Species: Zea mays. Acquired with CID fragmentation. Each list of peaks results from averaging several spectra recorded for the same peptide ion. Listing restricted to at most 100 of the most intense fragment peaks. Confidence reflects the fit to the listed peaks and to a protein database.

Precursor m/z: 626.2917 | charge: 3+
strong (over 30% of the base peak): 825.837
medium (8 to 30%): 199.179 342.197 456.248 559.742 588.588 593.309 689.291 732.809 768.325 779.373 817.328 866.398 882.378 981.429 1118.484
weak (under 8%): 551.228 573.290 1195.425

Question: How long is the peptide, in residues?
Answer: 17 residues.

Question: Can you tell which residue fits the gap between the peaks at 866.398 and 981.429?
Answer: The separation is 115.031, consistent with aspartate (D) at residue mass 115.027.

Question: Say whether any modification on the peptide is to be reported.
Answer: Yes: carbamidomethylation on C6.

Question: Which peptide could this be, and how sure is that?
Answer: LLDASC[Carbamidomethyl]VHDSGEHPSPR (confidence 99%)

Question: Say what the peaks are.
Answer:
199.179	a2
342.197	b3
456.248	y4
551.228	y10-NH3 2+
559.742	y10 2+
588.588	y16 3+
593.309	y5
689.291	y12 2+
732.809	y13 2+
768.325	y14 2+
779.373	y7
817.328	y15-NH3 2+
825.837	y15 2+
866.398	y8
882.378	y16 2+
981.429	y9
1118.484	y10